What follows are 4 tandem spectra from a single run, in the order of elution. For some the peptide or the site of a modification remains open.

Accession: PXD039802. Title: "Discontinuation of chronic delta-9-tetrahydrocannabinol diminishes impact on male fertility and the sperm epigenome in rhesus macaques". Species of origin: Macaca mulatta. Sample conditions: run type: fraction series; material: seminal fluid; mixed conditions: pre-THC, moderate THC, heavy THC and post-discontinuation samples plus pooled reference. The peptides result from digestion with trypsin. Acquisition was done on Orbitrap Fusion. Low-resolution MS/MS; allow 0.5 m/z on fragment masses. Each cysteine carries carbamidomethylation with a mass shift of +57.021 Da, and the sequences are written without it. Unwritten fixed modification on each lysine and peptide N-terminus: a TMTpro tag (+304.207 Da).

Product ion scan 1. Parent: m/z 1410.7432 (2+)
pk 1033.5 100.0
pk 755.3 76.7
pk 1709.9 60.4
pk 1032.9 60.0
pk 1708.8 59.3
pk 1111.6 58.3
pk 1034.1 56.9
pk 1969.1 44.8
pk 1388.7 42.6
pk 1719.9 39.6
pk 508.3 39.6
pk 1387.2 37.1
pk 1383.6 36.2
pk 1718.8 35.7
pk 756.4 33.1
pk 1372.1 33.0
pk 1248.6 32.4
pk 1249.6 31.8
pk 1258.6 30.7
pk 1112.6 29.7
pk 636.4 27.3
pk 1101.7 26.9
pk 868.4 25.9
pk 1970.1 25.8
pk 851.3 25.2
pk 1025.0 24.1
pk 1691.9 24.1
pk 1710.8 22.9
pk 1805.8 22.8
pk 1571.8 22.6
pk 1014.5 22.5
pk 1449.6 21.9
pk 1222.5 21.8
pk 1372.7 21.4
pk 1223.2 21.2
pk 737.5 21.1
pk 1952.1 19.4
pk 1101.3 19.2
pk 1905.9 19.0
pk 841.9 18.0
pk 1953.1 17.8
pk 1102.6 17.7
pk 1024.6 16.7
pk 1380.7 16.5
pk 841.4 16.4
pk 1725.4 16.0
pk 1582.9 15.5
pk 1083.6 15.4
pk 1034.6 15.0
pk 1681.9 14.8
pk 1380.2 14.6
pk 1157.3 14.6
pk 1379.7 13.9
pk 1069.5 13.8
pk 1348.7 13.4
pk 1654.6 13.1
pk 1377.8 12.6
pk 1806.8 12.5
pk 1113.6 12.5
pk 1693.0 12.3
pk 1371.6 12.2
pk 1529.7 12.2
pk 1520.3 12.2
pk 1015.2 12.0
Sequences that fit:
1. AYTDLSRPYSLFSYNTQGK with an M+1 precursor [0.85]
2. AYTDLSRPYSLFSYN[+0.9840]TQGK [0.15]
Share of listed intensity explained: 59%; Backbone bonds with an ion: 12 of 18; Stretches of unproven order: Y2-D4, S6-R7, P8-Y9, S10-L11, G18-K19
Annotated peaks for the first candidate: y15²⁺ at 1033.5 | b4 at 755.3 | y12+i at 1709.9 | y12 at 1708.8 | b7 at 1111.6 | b14 at 1969.1 | b12+i at 1719.9 | y2 at 508.3 | b12 at 1718.8 | b4+i at 756.4 | y8 at 1248.6 | y8+i at 1249.6 | b7+i at 1112.6 | y3 at 636.4 | y7 at 1101.7 | b5 at 868.4 | b14+i at 1970.1 | y5 at 851.3 | y12-NH3 at 1691.9 | b13 at 1805.8 | b11 at 1571.8 | y6 at 1014.5 | y18²⁺ at 1222.5 | y4 at 737.5 | y14 at 1952.1 | y14+i at 1953.1 | y7+i at 1102.6 | a7 or y7-H2O at 1083.6 | b13+i at 1806.8 | y12-NH3+i at 1693.0 | b9 at 1371.6

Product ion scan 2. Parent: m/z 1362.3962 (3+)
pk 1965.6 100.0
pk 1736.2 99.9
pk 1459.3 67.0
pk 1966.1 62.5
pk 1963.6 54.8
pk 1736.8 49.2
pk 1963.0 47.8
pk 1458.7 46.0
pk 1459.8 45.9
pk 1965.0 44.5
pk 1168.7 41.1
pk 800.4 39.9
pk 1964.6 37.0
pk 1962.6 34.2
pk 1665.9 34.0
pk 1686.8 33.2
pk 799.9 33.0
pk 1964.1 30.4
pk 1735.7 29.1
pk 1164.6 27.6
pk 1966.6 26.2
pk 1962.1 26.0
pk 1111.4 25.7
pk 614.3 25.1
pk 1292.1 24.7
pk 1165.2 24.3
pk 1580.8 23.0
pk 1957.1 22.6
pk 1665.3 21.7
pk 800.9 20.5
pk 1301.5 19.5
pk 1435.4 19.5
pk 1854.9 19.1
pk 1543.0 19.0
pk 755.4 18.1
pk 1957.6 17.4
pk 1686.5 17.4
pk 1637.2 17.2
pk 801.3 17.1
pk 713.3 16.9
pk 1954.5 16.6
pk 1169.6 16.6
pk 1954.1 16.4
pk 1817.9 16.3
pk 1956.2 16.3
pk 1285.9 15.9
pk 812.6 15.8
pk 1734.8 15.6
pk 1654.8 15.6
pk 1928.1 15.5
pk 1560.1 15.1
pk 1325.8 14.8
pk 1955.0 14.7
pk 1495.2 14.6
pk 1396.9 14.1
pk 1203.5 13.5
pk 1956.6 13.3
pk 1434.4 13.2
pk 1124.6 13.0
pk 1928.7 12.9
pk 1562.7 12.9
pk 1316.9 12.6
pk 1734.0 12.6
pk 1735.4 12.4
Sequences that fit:
1. AYTDLSRPYSLFSYNTQ[+0.9840]GKDNELVVYK [0.40]
2. AYTDLSRPYSLFSYN[+0.9840]TQGKDNELVVYK [0.25]
Annotated peaks for the first candidate: b25²⁺ at 1736.2 | b20²⁺ at 1459.3 | b10 at 1458.7 | y7 at 1168.7 | y23²⁺ at 1665.9 | b24²⁺ at 1686.8 | y2 at 614.3 | b22²⁺ at 1580.8 | b4 at 755.4 | b23²⁺ at 1637.2 | y3 at 713.3 | y7+i at 1169.6 | b26²⁺ at 1817.9 | y4 at 812.6

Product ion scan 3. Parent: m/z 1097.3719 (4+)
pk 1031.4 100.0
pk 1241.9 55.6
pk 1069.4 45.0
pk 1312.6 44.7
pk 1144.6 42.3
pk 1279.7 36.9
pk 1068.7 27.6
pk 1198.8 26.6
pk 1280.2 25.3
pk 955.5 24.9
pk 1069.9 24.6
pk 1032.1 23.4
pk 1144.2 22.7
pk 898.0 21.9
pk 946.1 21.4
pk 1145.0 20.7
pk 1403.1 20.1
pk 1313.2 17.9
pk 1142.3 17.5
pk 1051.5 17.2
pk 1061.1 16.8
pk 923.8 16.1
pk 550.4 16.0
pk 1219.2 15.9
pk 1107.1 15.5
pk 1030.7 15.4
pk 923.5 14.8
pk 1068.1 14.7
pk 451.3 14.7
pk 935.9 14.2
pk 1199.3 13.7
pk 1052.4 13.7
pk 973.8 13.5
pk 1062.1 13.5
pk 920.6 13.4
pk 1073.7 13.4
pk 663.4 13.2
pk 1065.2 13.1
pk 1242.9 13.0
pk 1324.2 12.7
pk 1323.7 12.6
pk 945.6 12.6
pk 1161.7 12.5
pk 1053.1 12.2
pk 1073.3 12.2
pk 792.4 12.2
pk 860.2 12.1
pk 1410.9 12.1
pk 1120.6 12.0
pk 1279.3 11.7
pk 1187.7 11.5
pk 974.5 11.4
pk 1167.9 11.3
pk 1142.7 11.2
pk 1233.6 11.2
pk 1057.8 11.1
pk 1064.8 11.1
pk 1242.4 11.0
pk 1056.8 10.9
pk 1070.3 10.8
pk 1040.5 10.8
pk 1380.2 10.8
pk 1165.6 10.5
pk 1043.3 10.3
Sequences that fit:
1. AIMGSGKEDYTGKDVLILGGGDGGILYEIVK with an M+1 precursor [0.99]
Share of listed intensity explained: 32%; Backbone bonds with an ion: 10 of 30; Stretches of unproven order: A1-K13, D14-L18, D22-G24
Annotated peaks: b28³⁺ at 1241.9 | b24³⁺ at 1069.4 | b30³⁺ or y20²⁺ at 1312.6 | b26³⁺ at 1144.6 | b29³⁺ at 1279.7 | y6 at 1068.7 | y5 at 955.5 | b18²⁺ at 1403.1 | y2 at 550.4 | y18²⁺ at 1068.1 | y1 at 451.3 | y3 at 663.4 | y4 at 792.4 | y10 at 1410.9

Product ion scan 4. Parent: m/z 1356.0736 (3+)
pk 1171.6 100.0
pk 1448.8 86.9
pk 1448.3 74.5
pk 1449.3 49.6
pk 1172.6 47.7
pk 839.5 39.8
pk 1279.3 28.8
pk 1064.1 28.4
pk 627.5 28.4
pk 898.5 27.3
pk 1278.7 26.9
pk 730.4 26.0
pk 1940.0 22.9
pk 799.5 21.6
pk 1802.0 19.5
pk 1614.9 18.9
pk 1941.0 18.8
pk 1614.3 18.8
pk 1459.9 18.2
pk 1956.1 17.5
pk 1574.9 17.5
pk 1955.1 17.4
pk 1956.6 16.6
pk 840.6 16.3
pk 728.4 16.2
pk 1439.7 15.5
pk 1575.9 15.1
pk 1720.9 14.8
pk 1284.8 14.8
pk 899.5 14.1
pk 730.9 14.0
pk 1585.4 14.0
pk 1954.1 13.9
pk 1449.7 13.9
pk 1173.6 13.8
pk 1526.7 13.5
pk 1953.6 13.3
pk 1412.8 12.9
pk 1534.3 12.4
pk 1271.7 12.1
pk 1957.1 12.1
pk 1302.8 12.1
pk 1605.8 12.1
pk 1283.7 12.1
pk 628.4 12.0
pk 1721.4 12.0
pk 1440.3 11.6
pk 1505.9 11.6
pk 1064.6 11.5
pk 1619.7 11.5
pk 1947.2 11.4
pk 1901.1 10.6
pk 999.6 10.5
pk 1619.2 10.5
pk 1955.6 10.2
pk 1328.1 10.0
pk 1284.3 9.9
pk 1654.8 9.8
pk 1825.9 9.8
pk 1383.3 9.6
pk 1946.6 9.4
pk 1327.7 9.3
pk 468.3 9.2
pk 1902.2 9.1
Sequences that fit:
1. YLFAVTGN[+0.9840]GLANQGNNPEVQVDTSKPDILILR [0.98]
Share of listed intensity explained: 59%; Backbone bonds with an ion: 20 of 31; Stretches of unproven order: L2-F3, G9-A11, G14-N15, P17-E18, Q20-V21, T23-S24, P26-D27
Annotated peaks: b8 at 1171.6 | y24²⁺ at 1448.3 | b8+i at 1172.6 | y7 at 839.5 | y16²⁺ at 1064.1 | y5 at 627.5 | b5 at 898.5 | y10²⁺ at 730.4 | b16 at 1940.0 | b4 at 799.5 | y13 at 1802.0 | b16+i at 1941.0 | b25²⁺ at 1614.3 | y10 at 1459.9 | y11 at 1574.9 | y7+i at 840.6 | b3 at 728.4 | y11+i at 1575.9 | b27²⁺ at 1720.9 | b5+i at 899.5 | b12 at 1526.7 | b11 at 1412.8 | y26²⁺ at 1534.3 | y8 at 1271.7 | b25-NH3²⁺ or b25-H2O²⁺ at 1605.8 | y5+i at 628.4 | y25²⁺ at 1505.9 | y14 at 1901.1 | b6 at 999.6 | y21²⁺ at 1328.1 | b13 at 1654.8 | b15 at 1825.9 | b31²⁺ at 1946.6 | b1 at 468.3 | y14+i at 1902.2